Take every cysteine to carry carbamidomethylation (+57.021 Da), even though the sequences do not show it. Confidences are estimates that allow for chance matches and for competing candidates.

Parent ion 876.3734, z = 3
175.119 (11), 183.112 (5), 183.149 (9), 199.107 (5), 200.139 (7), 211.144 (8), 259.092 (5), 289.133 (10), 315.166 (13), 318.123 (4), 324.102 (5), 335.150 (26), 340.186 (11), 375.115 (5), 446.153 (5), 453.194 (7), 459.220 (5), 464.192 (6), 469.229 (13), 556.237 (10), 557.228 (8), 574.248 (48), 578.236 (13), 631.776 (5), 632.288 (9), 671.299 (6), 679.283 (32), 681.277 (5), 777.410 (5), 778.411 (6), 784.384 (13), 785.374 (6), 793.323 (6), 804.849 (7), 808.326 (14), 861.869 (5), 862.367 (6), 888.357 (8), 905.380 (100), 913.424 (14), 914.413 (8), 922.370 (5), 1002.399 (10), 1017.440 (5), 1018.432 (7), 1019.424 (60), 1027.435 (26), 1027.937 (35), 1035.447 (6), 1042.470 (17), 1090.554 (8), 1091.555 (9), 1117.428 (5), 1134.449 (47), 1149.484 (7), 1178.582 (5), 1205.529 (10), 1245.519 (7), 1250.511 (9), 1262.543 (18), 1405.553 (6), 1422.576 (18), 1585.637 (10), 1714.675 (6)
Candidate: KADGSDPLEEYCKDNPETNECR [99%]
Modifications: only the fixed ones; Molecular formula: C105H163N31O44S2; Theoretical neutral mass: 2626.0912 Da; Residues the ladder does not order: K1-A2, G4-S5
Ions assigned: y1 at 175.119, y2 at 335.150, y3 at 464.192, y4 at 578.236, y5 at 679.283, y6 at 808.326, y7 at 905.380, y7++ at 453.194, y8 at 1019.424, y9 at 1134.449, y10 at 1262.543, y10++ at 631.776, y11 at 1422.576, y12 at 1585.637, y12++ at 793.323, y13 at 1714.675, y14++ at 922.370, y16++ at 1027.435, b2 at 200.139, b3 at 315.166, b5 at 459.220, b6 at 574.248, b7 at 671.299, b8 at 784.384, b9 at 913.424, b10 at 1042.470, b11 at 1205.529, b14++ at 804.849, b15++ at 861.869, y2-NH3 at 318.123, y7-NH3 at 888.357, y8-NH3 at 1002.399, y9-NH3 at 1117.428, y10-NH3 at 1245.519, y11-NH3 at 1405.553, y16-H2O++ at 1018.432, b2-NH3 at 183.112, b6-H2O at 556.237, int. PL-CO at 183.149, int. PL at 211.144, int. EE at 259.092, int. CK at 289.133, int. YC at 324.102, int. PLE at 340.186, int. DGSD at 375.115, int. PLEE at 469.229, b15++ iso1 at 862.367, y16++ iso1 at 1027.937

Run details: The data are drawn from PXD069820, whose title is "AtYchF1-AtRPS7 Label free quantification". The sample material stems from Arabidopsis thaliana. Digestion protease: trypsin. Acquisition details: instrument Orbitrap Fusion Lumos, fragmentation HCD.